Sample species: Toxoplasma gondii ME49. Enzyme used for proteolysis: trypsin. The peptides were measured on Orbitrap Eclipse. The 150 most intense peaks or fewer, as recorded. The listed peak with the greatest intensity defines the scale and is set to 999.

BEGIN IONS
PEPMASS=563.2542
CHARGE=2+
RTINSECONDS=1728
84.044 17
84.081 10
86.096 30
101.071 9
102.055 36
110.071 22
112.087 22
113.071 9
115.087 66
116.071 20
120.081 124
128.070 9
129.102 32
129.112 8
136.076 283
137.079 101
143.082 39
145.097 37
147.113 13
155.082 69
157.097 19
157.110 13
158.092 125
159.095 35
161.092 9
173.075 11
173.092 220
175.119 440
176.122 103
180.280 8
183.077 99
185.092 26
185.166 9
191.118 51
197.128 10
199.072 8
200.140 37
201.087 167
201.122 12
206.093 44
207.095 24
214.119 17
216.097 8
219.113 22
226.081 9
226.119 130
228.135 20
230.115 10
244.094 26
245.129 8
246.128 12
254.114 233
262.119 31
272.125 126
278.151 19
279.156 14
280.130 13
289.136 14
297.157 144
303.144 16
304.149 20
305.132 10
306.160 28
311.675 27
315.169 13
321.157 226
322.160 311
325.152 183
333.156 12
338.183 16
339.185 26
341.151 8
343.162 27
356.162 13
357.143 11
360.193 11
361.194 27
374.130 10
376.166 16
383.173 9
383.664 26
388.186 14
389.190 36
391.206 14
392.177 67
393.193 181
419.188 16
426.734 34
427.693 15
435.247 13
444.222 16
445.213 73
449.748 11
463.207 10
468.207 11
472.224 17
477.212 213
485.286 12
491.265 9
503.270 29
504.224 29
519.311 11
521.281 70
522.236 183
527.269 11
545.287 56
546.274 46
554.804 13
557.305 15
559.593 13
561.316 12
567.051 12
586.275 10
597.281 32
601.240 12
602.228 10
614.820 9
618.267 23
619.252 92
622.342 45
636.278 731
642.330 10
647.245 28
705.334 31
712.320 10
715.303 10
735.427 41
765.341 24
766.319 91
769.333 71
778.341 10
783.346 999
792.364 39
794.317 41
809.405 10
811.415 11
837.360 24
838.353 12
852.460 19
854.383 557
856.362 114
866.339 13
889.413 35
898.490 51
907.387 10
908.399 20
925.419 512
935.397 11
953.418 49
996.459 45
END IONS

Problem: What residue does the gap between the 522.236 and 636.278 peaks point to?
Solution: A difference of 114.042 is observed; it matches asparagine (N), residue mass 114.043.

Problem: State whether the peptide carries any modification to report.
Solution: No, nothing to report.

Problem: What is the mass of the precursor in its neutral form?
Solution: By the relation M = (m/z − 1.00728) × 2, M is 1124.494 Da.

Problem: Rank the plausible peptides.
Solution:
- EAAAFNESMR [99%]

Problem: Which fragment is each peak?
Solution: 84.044: E-H2O immonium; 102.055: a(1)+; 112.087: R-NH3 immonium; 115.087: AA-CO internal; 120.081: F immonium; 143.082: AA internal; 157.110: y(1)-H2O+; 158.092: y(1)-NH3+; 159.095: y(1)-NH3+ M+1; 173.092: a(2)+; 175.119: y(1)+; 176.122: y(1)+ M+1; 183.077: b(2)-H2O+; 191.118: AF-CO internal; 201.087: b(2)+; 214.119: AAA internal; 216.097: NE-CO internal; 219.113: AF internal; 226.081: NE-H2O internal; 244.094: NE internal; 254.114: b(3)-H2O+; 262.119: FN internal; 272.125: b(3)+; 289.136: y(2)-NH3+; 306.160: y(2)+; 315.169: a(4)+; 325.152: b(4)-H2O+; 333.156: AFN internal; 343.162: b(4)+; 376.166: y(3)-NH3+; 383.173: y(6)-H2O++; 383.664: y(6)-NH3++; 392.177: y(6)++; 393.193: y(3)+; 427.693: y(7)++; 472.224: b(5)-H2O+; 504.224: y(4)-H2O+; 522.236: y(4)+; 618.267: y(5)-H2O+; 619.252: y(5)-NH3+; 636.278: y(5)+; 715.303: b(7)-H2O+; 765.341: y(6)-H2O+; 766.319: y(6)-NH3+; 783.346: y(6)+; 837.360: y(7)-NH3+; 854.383: y(7)+; 908.399: y(8)-NH3+; 925.419: y(8)+; 996.459: y(9)+

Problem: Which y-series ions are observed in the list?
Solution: y1, y2, y3, y4, y5, y6, y7, y8 and y9.

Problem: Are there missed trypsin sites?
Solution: Count: 0.

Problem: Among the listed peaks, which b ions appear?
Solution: b2, b3 and b4.

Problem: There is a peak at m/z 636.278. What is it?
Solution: Ion y(5)+ is the peak at m/z 636.278: the last 5 residues (NESMR), charge 1+.